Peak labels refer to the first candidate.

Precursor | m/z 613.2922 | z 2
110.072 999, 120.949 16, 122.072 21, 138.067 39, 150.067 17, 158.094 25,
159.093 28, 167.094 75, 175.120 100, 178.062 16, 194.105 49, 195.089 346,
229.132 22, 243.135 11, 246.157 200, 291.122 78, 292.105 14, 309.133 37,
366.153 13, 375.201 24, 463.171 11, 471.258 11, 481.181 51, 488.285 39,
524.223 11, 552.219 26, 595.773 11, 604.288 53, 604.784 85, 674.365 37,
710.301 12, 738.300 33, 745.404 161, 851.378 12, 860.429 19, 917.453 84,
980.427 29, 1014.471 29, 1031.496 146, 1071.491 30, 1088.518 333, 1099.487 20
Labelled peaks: immonium H (110.072); y1-17 (158.094); immonium W (159.093); a2 (167.094); y1 (175.120); b2 (195.089); y2-17 (229.132); int LE (243.135); y2 (246.157); b3-18 (291.122); b3-17 (292.105); b3 (309.133); b4 (366.153); y3 (375.201); b5-18 (463.171); y4-17 (471.258); b5 (481.181); y4 (488.285); a6 (524.223); b6 (552.219); prec-18^2 (604.288); prec-17^2 (604.784); y5 (674.365); a7 (710.301); b7 (738.300); y6 (745.404); b8 (851.378); y7 (860.429); y8 (917.453); b9 (980.427); y9-17 (1014.471); y9 (1031.496); y10-17 (1071.491); y10 (1088.518)
Leading candidate: HGNGDAWLEAR - 99%
Backbone bonds with an ion: 10 of 10; Source protein: Heat shock protein SSC1, mitochondrial (SSC1, P83784); Residues whose order the peaks leave open: none

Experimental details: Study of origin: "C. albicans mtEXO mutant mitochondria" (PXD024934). The sample under study is from Candida albicans. Experimental condition: material: isolated mitochondria; extract: FASP trypsin digest. Enzyme used for proteolysis: trypsin. These are HCD spectra acquired on LTQ Orbitrap Elite.